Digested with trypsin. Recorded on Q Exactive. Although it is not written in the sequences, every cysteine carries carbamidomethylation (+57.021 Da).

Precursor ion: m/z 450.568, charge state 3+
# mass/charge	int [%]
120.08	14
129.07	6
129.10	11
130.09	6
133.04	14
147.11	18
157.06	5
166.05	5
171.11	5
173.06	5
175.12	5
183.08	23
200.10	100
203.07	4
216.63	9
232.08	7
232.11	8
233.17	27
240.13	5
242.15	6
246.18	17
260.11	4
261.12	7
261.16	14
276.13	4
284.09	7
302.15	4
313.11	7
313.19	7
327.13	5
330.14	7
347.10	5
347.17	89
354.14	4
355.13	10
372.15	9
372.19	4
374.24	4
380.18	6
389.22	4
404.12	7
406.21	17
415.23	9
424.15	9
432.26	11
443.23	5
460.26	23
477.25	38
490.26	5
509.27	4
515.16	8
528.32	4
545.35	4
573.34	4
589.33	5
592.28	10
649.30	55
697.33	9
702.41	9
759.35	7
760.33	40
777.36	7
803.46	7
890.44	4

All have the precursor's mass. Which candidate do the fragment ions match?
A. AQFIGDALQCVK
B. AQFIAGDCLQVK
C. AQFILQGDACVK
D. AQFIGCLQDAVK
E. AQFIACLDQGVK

The answer is C, AQFILQGDACVK. Matched b and y ions by option: 7 for A, 7 for B, 12 for C, 6 for D and 6 for E.

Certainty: confident, 99%
Fragment ions:
120.08: imm(F)
129.10: y1-H2O
130.09: y1-NH3
133.04: imm(C(cam))
147.11: y1
173.06: internal GD
183.08: b2-NH3
200.10: b2
232.08: internal AC
232.11: internal CV-CO
233.17: internal FI-CO
242.15: internal LQ
246.18: y2
260.11: internal CV
261.16: internal FI
276.13: internal QF
330.14: b3-NH3
347.10: internal DAC
347.17: b3
372.15: internal QGDA
374.24: internal FIL
380.18: y7-H2O^2
389.22: internal QFI
404.12: internal GDAC
406.21: y3
432.26: a4
443.23: b4-NH3
460.26: b4
477.25: y4
545.35: a5
573.34: b5
592.28: y5
649.30: y6
759.35: y7-H2O
760.33: y7-NH3
777.36: y7
890.44: y8